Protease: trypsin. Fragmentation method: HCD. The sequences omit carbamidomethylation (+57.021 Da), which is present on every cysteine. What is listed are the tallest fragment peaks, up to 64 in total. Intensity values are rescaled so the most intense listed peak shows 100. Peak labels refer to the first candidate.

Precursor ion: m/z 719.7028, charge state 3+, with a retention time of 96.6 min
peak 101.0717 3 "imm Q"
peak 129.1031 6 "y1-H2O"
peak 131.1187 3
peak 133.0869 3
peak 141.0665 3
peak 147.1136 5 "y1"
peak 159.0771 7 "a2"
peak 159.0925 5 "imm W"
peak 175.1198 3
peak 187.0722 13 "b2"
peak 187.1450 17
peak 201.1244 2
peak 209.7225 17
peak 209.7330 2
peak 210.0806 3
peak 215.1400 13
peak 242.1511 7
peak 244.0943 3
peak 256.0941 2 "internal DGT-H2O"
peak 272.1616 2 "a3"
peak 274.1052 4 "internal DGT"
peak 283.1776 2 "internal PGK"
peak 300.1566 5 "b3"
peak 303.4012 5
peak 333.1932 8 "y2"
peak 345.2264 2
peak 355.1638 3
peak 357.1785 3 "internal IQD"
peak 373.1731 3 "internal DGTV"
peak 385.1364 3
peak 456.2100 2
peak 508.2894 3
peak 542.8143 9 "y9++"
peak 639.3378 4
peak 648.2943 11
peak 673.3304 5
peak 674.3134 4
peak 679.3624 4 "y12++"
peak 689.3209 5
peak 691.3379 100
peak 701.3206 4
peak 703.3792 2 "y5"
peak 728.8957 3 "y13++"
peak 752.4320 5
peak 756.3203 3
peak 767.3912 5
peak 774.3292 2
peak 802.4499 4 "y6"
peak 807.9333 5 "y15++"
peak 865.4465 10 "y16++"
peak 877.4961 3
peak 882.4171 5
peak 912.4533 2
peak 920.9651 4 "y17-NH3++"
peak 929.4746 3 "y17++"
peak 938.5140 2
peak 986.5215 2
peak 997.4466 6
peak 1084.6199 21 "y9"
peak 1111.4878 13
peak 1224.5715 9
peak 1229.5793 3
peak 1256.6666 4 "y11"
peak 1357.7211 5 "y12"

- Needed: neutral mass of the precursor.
  2156.087 Da, where the mass equals 3 times (m/z − 1.00728).

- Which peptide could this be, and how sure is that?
  1. GEIQDGTVTGDPGKVQEIWK - 99%
Apparently also in the isolation window: TLLNDDQMYAVR, charge 2, m/z 719.86; its peaks: 175.1198 = y1, 215.1400 = b2, 345.2264 = y3, 508.2894 = y4, 767.3912 = y6, 882.4171 = y7, 997.4466 = y8, 1111.4878 = y9, 1224.5715 = y10